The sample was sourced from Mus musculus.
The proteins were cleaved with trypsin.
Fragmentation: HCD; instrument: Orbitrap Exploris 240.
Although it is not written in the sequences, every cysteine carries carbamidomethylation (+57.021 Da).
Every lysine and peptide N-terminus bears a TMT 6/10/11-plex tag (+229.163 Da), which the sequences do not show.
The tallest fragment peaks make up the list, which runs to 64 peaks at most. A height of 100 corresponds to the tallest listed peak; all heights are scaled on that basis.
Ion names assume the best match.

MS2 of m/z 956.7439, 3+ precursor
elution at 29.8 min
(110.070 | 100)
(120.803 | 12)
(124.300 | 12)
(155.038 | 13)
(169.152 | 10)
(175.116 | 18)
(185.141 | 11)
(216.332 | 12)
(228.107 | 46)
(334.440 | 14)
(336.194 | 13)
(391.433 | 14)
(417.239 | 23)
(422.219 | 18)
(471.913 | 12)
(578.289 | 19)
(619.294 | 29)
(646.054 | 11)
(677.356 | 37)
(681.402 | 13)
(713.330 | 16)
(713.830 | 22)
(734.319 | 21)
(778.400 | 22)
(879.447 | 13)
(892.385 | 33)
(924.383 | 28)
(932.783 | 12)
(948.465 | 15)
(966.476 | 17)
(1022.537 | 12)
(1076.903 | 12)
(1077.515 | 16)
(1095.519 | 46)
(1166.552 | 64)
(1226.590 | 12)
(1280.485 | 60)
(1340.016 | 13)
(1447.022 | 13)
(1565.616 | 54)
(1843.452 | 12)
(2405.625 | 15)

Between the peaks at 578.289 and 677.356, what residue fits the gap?
Taking the difference yields 99.067, in agreement with valine (V), residue mass 99.068.

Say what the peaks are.
175.116 y1 +R, 417.239 y3 +LE, 619.294 y5 +SD, 734.319 y6 +D, 1280.485 y11, 1565.616 y14 +PST, 578.289 b4, 677.356 b5 +V, 778.400 b6 +T, 879.447 b7 +T, 966.476 b8 +S, 1095.519 b9 +E, 1166.552 b10 +A, 948.465 b8-H2O, 1077.515 b9-H2O, 110.070 H immonium

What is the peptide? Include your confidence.
- SSSSVTTSEAHPSTPCSSDDSDLER, 99%

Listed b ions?
b4, b5, b6, b7, b8, b9 and b10.